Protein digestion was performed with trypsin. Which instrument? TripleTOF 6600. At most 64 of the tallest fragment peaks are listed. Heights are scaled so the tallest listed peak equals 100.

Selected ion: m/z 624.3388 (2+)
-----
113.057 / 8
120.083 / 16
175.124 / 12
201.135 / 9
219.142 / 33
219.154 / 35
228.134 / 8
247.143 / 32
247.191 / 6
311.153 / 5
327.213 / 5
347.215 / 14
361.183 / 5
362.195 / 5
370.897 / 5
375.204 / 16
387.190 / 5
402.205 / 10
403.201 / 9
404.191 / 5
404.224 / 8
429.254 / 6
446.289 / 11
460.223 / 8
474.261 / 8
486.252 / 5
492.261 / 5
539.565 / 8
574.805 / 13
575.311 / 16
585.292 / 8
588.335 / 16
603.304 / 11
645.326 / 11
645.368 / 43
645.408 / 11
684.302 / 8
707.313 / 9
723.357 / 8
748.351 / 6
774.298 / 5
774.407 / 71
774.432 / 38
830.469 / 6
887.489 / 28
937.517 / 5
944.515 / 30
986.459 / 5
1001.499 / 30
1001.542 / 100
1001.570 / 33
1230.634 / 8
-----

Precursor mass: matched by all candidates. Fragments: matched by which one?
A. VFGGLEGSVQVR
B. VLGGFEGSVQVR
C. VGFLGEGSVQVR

Option A. How many b and y ions match? 9 for A, 4 for B and 5 for C.

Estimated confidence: 0.99
Interpreted peaks: 645.368 (y6), 774.407 (y7), 887.489 (y8), 944.515 (y9), 1001.542 (y10), 574.805 (y11++), 247.143 (b2), 361.183 (b4), 603.304 (b6), 492.261 (y10-H2O++), 585.292 (b6-H2O), 228.134 (int. VQ), 120.083 (imm(F)), 575.311 (y11++ isotope)